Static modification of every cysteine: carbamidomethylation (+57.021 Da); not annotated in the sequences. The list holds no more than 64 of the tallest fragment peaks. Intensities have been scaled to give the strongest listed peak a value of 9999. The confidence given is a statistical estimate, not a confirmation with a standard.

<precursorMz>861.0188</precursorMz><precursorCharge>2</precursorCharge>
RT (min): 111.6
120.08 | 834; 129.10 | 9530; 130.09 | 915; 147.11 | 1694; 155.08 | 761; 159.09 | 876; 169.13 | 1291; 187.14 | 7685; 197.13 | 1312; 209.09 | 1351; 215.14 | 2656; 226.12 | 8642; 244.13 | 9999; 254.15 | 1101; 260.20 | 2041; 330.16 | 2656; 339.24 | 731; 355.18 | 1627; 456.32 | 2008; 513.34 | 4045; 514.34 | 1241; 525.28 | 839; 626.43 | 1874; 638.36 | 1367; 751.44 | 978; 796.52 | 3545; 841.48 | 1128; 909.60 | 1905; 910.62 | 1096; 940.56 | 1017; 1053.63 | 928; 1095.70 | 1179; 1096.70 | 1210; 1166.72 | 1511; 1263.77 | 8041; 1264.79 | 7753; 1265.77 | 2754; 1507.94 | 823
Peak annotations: y1 147.11, y2 260.20, y4 456.32, y5 513.34, y6 626.43, y8 796.52, y9 909.60, y10 1095.70, y11 1166.72, y12 1263.77, b2 215.14, b3 330.16, y1-H2O 129.10, y1-NH3 130.09, b2-H2O 197.13, a2 187.14, internal GP 155.08, internal DK 244.13, internal GPV 254.15, internal PAW 355.18, internal PAWLGL 638.36, imm W 159.09, y10 M+1 1096.70
Leading candidate: TIDKPAWLGLLGPVIK
Assignment confidence: 99%
PTMs: none | Molecular formula: C83H137N19O20 | Monoisotopic mass: 1720.0287 Da | Precursor mass error: -3.3 ppm | Intensity explained: 69% | Source protein: Ceruloplasmin (Cp, A0A8I6A708) | Residues: 83-98 | Protein's organism: Rattus norvegicus | Neutral mass: 1720.023 Da

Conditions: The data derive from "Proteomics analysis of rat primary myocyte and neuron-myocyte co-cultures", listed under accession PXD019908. Species: Rattus norvegicus. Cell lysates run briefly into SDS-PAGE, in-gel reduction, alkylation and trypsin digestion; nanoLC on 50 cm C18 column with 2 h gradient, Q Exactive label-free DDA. The proteins were cleaved with trypsin. Mass spectrometer used: Q Exactive.